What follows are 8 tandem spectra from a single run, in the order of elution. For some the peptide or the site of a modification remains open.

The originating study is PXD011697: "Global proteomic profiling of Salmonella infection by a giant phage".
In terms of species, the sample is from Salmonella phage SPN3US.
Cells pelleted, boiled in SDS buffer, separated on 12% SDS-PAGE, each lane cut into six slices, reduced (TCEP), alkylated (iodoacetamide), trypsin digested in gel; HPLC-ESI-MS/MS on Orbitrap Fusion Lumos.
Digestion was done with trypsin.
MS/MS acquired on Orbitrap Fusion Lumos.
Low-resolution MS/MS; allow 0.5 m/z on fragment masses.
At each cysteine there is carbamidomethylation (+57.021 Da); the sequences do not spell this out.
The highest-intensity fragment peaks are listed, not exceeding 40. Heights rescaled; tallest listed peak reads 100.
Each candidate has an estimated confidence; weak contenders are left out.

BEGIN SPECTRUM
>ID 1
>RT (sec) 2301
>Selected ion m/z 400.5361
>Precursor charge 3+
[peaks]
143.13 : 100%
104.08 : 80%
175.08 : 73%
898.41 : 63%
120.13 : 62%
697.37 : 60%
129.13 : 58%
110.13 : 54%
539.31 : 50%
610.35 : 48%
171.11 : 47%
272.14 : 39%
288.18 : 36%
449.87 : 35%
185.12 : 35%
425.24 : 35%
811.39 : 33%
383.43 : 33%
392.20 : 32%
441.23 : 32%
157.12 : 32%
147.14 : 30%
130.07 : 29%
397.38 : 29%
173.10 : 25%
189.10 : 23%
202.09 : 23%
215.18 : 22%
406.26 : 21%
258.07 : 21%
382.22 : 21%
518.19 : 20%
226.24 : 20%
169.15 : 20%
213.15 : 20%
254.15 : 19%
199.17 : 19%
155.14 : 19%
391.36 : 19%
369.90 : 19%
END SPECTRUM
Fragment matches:
Imm-M 104.08
y1+ 175.08
y8+ 898.41
y6+ 697.37
Imm-H 110.13
y4+ 539.31
y5+ 610.35
y2+ 288.18
y8++ 449.87
y3+ 425.24
y7+ 811.39
y1-H2O+ 157.12
y7-H2O++ 397.38
b2+ 189.10
y7++ 406.26
y3++ 213.15
Sequences that fit:
- MGLSNSANHLR (very strong, 99%)
Molecular formula: C48H82N18O16S

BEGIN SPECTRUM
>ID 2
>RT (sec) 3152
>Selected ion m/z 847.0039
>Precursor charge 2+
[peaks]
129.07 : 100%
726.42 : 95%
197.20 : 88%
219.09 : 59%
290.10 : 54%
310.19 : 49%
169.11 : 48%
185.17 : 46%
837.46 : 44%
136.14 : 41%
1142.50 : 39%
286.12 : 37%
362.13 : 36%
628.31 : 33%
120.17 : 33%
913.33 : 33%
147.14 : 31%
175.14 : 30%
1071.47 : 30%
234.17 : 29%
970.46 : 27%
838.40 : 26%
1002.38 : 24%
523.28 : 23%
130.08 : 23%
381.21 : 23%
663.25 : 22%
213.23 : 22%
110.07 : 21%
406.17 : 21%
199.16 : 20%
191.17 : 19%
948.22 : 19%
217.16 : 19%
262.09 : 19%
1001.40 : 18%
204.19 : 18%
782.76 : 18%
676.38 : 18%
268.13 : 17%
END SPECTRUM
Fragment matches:
y1-H2O+ 129.07
y15++ 726.42
y12+ 1142.50
y4+ 362.13
y13++ 628.31
y9+ 913.33
y1+ 147.14
y11+ 1071.47
y2+ 234.17
y10+ 970.46
a5+ 523.28
y7+ 663.25
Imm-H 110.07
y2-NH3+ 217.16
y16++ 782.76
Sequences that fit:
- KLPVIATGHLTTVGASK (very strong, 99%)
Molecular formula: C76H133N21O22

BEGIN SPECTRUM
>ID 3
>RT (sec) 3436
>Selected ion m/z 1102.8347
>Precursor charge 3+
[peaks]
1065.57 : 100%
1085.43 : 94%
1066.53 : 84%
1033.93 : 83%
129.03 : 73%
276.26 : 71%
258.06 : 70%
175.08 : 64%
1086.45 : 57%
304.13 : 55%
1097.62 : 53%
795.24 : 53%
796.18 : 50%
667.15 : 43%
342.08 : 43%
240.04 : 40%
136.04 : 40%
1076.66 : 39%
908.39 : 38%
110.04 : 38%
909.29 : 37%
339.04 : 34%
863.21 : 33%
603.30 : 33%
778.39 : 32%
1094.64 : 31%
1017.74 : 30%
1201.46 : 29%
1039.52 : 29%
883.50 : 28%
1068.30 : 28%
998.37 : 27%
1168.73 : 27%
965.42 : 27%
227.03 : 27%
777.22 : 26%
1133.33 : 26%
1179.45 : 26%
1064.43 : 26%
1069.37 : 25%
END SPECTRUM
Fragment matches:
y17++ 1065.57
b2+ 258.06
y1+ 175.08
y2+ 304.13
b7+ 795.24
y5+ 667.15
b2-H2O+ 240.04
Imm-Y 136.04
b8+ 908.39
Imm-H 110.04
b9+ 965.42
b7-H2O+ 777.22
b10+ 1064.43
Sequences that fit:
- EQVGDEHIGVIPEDSYYKDQSHLSM[Oxidation]EER (strong, 90%)
Molecular formula: C140H212N38O53S

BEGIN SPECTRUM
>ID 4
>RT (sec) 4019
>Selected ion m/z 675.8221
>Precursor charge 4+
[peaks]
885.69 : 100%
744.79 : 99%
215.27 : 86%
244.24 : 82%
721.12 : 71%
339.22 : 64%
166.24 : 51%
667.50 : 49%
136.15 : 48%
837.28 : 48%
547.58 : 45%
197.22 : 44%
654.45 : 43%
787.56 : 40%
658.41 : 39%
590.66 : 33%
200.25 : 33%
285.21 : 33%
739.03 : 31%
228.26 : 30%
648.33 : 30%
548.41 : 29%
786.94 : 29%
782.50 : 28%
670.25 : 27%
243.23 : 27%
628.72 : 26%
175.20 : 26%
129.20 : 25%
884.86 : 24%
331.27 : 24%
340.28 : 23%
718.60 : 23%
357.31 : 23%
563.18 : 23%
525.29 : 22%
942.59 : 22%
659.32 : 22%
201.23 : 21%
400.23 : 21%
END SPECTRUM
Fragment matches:
b15++ 885.69
a2+ 215.27
y2++ 166.24
Imm-Y 136.15
y14+++ 590.66
y12++ 786.94
b2+ 243.23
y15+++ 628.72
y1+ 175.20
y14++ 884.86
y2+ 331.27
y11++ 718.60
b3+ 357.31
y12+++ 525.29
Sequences that fit:
- EINLAYNNPVHEPDYQEDLDRR (very strong, 99%)
Molecular formula: C116H174N34O41

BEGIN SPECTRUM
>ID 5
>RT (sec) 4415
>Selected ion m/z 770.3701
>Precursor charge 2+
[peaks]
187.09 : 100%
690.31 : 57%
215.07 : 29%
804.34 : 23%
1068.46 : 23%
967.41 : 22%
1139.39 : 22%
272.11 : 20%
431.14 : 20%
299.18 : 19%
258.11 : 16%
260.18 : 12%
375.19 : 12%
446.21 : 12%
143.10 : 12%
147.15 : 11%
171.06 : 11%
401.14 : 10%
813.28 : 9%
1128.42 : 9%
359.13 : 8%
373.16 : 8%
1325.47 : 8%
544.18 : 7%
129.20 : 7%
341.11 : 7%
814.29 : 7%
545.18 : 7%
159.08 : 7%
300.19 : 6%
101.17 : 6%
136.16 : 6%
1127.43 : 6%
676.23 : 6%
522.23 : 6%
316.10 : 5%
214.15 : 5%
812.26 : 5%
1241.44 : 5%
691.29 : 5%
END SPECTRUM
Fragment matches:
a2+ 187.09
y6+ 690.31
b2+ 215.07
y7+ 804.34
y9+ 1068.46
y8+ 967.41
y10+ 1139.39
b3+ 272.11
y2+ 260.18
y3+ 375.19
y4+ 446.21
y1+ 147.15
b4+ 401.14
a4+ 373.16
y12+ 1325.47
y1-H2O+ 129.20
Imm-Y 136.16
y6+ isotope 691.29
Sequences that fit:
- DVGEATYNPFADLK (very strong, 99%)
Molecular formula: C69H102N16O24

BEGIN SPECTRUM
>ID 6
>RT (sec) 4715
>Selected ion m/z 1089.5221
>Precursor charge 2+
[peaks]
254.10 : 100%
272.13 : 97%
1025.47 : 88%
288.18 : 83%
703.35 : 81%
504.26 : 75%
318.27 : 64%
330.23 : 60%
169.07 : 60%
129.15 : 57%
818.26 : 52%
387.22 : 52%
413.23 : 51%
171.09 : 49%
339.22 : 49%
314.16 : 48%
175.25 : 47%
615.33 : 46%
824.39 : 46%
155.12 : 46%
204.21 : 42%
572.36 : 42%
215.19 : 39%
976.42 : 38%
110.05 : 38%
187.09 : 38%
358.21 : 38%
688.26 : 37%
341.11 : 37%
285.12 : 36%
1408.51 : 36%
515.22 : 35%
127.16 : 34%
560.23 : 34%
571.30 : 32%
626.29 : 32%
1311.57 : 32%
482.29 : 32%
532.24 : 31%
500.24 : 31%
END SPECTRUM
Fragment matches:
b3-H2O+ 254.10
b3+ 272.13
y6+ 703.35
y4+ 504.26
y3+ 318.27
y1-H2O+ 129.15
y7+ 818.26
b2+ 171.09
y2+ 204.21
y12++ or a7+ 688.26
b5-H2O+ 482.29
b5+ 500.24
Sequences that fit:
- GLTLDSESPVM[Oxidation]TLDAQWNGK (strong, 90%)
Molecular formula: C93H148N24O34S

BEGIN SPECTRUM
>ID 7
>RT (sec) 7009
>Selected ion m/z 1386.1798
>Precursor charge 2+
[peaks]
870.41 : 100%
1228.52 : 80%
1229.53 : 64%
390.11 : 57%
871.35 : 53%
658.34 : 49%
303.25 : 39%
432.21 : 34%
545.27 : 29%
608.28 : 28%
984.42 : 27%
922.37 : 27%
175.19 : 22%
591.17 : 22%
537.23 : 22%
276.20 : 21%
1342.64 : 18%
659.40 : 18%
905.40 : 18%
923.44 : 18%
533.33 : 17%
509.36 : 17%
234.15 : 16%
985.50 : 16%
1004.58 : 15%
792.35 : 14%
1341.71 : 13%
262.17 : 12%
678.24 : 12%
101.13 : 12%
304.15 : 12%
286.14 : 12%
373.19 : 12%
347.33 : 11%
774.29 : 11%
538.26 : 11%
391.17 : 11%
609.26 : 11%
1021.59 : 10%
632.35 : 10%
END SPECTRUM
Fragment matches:
y7+ 870.41
y10+ 1228.52
y10+ isotope 1229.53
b3+ 390.11
y7+ isotope 871.35
y5+ 658.34
y2+ 303.25
y3+ 432.21
y4+ 545.27
b5+ 608.28
y8+ 984.42
b8+ 922.37
y1+ 175.19
b5-NH3+ 591.17
b4+ 537.23
y5+ isotope 659.40
b8-NH3+ 905.40
b8+ isotope 923.44
a2+ 234.15
y8+ isotope 985.50
b9-NH3+ 1004.58
b7-NH3+ 792.35
y11+ 1341.71
b2+ 262.17
b6-NH3+ 678.24
y2-NH3+ 286.14
b3-NH3+ 373.19
b3+ isotope 391.17
b5+ isotope 609.26
b9+ 1021.59
Sequences that fit:
- NFQFASNLVM[Oxidation]FDLPFNPDLLEQR (very strong, 99%)
Molecular formula: C127H187N31O37S

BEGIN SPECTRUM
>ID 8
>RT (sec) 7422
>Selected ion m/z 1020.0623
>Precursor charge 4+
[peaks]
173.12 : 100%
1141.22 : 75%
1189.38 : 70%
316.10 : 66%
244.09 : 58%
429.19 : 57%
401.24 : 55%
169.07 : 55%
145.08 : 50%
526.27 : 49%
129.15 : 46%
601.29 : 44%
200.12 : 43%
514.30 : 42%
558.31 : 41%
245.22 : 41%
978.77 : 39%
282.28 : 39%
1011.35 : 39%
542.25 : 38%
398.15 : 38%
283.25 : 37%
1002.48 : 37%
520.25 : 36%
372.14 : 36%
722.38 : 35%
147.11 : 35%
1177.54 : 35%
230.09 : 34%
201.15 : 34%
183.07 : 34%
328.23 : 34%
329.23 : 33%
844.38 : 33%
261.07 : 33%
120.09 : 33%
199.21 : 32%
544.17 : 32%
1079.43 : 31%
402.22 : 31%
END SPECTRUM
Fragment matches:
b2+ 173.12
y22++ 1189.38
b3+ 244.09
a2+ 145.08
y1-H2O+ 129.15
y6-H2O+ 601.29
y2-H2O+ 200.12
y27+++ 978.77
y5+ 520.25
b4+ 372.14
y1+ 147.11
b6+ 544.17
Sequences that fit:
- TAAQTALGSDVEIDVTKPANVILTSLRPLILEQVGNMAK (weak, 60%)
- something else (weak, 40%)